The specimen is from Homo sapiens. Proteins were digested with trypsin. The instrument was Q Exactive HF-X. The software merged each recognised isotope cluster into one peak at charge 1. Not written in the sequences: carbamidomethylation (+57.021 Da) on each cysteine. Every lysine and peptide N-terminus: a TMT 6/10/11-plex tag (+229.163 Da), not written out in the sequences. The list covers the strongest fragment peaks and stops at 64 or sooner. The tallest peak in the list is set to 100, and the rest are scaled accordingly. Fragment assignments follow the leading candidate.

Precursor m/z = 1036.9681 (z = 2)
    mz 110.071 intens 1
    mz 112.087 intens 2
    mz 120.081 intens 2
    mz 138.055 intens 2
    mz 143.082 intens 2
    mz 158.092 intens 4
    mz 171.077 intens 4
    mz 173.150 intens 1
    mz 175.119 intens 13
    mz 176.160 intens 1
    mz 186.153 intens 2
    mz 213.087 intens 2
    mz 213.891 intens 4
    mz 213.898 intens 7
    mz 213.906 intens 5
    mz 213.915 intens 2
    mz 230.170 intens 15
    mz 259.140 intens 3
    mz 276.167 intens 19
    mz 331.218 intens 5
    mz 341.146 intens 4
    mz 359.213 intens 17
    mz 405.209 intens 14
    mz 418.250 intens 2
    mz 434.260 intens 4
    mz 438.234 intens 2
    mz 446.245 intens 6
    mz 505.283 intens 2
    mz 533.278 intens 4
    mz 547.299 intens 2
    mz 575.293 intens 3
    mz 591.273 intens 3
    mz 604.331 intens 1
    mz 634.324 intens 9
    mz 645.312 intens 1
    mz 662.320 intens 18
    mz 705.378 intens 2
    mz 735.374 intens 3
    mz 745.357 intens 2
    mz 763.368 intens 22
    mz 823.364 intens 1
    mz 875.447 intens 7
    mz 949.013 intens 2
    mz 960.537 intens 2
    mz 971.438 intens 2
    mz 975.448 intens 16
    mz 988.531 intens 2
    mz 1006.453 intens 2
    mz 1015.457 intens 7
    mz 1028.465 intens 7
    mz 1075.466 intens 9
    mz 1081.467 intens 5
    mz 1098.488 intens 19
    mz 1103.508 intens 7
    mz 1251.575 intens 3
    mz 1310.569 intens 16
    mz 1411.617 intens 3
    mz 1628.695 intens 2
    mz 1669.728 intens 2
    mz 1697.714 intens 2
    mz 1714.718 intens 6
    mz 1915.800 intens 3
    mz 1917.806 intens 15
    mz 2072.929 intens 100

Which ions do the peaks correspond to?
p	2072.929
b5	763.368
y9	1098.488
y2	276.167
b4	662.320
b1	359.213
y11	1310.569
b7	975.448
tag ion	230.170
y3	405.209
y1	175.119
a4	634.324
b8	1103.508
b2	446.245
y15	1714.718
a1	331.218
y9-NH3	1081.467
b3	533.278
int. PDQ	341.146
y1-NH3	158.092
y2-NH3	259.140
a5	735.374
y12	1411.617
y5	591.273
Imm-R-NH3	112.087
a3	505.283
Imm-F	120.081
int. PD	213.087
a2	418.250
b5-H2O	745.357
y7	823.364

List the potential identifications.
ESSETPDQFMTADETR
Est. probability: 0.99
Next best: nothing close